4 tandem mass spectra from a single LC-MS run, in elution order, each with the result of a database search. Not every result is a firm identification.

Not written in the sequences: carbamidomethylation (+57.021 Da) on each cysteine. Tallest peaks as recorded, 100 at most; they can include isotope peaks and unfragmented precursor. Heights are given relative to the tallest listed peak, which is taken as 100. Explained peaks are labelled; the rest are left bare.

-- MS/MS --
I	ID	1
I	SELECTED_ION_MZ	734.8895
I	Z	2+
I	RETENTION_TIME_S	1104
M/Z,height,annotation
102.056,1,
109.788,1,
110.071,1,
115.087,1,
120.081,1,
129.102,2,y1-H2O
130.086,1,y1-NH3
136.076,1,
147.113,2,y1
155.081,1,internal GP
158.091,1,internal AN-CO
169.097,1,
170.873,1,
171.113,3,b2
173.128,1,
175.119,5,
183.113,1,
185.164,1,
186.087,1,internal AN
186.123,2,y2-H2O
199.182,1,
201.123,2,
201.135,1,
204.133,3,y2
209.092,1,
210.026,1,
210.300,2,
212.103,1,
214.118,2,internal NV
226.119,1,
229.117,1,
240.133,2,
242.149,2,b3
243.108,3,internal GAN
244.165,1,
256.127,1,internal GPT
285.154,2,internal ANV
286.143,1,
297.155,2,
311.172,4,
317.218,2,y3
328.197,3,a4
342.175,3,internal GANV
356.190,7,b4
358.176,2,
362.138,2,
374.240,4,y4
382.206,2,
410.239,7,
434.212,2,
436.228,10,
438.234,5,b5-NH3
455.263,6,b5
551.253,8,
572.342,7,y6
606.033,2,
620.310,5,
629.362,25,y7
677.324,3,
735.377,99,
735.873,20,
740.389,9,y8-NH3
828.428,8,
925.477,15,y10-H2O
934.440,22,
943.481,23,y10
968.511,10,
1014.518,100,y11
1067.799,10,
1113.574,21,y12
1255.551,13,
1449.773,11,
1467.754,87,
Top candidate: LGANVAS[Formyl]AQGPTGLGK (prob. 90%)
Calculated monoisotopic mass: 1467.7682 Da | Precursor mass error: -2.5 ppm | Species: Chlamydomonas reinhardtii | Order not shown by the fragments: L1-G2, S7-Q9, P11-T12

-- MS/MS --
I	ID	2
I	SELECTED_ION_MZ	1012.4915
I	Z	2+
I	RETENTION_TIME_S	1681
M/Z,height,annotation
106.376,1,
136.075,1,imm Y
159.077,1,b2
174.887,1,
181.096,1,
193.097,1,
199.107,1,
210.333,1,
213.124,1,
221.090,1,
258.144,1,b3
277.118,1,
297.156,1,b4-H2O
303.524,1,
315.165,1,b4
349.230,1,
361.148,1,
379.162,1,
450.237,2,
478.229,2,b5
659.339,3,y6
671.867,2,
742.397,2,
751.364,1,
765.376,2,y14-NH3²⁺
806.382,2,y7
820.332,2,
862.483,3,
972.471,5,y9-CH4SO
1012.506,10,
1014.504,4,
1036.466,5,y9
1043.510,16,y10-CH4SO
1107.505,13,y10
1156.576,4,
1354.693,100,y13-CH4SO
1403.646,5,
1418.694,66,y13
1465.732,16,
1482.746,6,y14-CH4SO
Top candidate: SAVGYQPTLATEM[Oxidation]GGLQER (prob. 90%)
Calculated monoisotopic mass: 2022.9681 Da | Precursor mass error: +0.2 ppm | Order not shown by the fragments: S1-A2, P7-L9, T11-E12, G14-R19

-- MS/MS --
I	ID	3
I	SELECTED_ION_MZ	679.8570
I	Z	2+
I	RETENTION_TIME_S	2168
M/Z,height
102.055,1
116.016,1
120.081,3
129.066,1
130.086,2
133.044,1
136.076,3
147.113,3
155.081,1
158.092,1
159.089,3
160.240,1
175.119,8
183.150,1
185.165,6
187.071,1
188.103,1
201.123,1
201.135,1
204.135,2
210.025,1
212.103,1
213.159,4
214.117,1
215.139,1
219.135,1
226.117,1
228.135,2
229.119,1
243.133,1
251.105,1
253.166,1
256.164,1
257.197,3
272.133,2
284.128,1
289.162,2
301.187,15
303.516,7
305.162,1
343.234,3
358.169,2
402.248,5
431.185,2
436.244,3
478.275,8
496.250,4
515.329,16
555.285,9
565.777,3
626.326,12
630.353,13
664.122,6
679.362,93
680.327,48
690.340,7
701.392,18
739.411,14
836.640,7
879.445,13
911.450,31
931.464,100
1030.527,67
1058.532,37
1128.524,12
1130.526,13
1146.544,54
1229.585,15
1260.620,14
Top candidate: unassigned

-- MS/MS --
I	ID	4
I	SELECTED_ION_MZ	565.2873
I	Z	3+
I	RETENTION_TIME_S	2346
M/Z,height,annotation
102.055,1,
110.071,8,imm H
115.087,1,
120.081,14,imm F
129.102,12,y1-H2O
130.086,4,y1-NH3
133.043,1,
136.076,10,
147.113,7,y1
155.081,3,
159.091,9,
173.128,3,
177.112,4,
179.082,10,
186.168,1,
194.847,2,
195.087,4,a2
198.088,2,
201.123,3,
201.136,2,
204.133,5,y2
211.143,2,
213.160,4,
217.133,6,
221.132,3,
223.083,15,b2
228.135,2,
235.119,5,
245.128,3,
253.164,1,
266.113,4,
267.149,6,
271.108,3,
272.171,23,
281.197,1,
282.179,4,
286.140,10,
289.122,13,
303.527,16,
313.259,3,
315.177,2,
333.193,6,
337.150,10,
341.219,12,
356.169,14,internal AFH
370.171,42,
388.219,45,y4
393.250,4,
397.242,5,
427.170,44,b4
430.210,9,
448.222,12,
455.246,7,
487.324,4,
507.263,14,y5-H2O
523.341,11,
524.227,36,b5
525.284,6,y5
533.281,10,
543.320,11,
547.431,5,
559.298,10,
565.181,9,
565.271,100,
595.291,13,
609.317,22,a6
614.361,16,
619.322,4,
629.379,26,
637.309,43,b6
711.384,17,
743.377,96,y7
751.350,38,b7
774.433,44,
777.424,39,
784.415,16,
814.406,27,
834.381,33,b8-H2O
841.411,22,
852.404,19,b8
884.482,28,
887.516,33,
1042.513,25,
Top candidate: [Formyl]-GHFGPINTVAFHPSGK (prob. 90%)
Calculated monoisotopic mass: 1692.8372 Da | Precursor mass error: +1.7 ppm | Species: Chlamydomonas reinhardtii | Order not shown by the fragments: G1-H2, F3-G4, A10-F11, P13-S14

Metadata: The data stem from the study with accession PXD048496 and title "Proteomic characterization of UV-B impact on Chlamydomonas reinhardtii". The sample analysed here came from Chlamydomonas reinhardtii. Sample conditions: material: cells, membrane-enriched pellet; treatment: control (UV-B blocked); time: 16 h; medium: High Salt Medium. Protein cleavage by trypsin. Acquired on Q Exactive HF.